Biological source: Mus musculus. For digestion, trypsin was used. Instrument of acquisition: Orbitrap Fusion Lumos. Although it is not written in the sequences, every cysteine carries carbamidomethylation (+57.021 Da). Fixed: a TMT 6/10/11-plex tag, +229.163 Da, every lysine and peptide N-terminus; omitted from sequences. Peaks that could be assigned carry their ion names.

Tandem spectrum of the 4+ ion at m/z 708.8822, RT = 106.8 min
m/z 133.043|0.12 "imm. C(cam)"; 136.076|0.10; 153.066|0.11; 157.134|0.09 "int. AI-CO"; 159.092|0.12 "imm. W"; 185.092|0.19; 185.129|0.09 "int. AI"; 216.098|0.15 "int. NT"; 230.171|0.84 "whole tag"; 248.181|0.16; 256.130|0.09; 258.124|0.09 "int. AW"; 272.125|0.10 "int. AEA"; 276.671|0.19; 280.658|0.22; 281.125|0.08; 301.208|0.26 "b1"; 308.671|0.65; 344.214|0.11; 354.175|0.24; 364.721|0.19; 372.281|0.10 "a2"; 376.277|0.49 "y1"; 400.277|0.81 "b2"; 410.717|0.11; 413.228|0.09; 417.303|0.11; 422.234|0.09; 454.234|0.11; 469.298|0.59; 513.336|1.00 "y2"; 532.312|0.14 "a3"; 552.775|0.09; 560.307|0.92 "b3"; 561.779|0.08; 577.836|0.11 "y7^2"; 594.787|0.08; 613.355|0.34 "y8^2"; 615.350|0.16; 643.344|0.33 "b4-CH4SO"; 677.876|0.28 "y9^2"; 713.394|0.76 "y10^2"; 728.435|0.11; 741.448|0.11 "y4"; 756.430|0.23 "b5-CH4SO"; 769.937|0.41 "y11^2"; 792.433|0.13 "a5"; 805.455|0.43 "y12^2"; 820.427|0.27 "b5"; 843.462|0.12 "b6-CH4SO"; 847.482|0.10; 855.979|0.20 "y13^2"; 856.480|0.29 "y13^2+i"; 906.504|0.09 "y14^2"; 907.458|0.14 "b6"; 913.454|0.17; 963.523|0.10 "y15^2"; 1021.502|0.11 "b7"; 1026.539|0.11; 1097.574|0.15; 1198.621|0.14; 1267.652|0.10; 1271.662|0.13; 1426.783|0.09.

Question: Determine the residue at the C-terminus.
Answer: K, lysine.

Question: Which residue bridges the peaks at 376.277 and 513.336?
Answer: Peak-to-peak difference 137.059; matches histidine (H), residue mass 137.059.

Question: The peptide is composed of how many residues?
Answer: Length: 21 residues.

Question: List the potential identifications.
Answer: AVCM[Oxidation]LSNTTAIAEAWARLDHK
Estimated confidence: secure, 99%